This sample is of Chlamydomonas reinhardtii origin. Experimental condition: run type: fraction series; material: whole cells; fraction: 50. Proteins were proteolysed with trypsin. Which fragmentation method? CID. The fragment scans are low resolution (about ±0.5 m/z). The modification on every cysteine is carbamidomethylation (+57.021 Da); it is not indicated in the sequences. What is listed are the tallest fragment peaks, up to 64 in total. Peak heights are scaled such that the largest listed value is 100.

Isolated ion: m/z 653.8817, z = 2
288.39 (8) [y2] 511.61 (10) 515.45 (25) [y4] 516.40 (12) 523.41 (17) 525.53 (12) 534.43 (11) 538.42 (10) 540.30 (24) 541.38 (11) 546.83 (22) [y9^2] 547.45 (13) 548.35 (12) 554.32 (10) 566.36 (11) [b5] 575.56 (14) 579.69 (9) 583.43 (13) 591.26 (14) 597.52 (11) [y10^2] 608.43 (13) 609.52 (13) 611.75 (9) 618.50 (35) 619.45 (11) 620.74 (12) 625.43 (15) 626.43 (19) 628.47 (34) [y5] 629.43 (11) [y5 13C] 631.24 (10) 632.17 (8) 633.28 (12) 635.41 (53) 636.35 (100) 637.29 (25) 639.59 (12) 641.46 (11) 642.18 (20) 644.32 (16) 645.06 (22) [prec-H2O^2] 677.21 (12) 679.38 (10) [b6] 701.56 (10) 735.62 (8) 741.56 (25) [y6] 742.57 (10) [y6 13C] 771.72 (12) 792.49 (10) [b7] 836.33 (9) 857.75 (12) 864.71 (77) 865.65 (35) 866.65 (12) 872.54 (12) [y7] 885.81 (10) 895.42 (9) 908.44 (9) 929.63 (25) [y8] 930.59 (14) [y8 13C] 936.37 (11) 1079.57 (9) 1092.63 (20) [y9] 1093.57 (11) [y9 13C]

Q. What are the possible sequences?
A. LTYGMILNLLR
Confidence: almost certain, 99%

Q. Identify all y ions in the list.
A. y2, y4, y5, y6, y7, y8, y9 and y10.

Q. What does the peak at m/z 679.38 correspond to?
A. It is b6 at m/z 679.38: the first 6 residues (LTYGMI), charge 1+.

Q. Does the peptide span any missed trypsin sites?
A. The peptide contains none.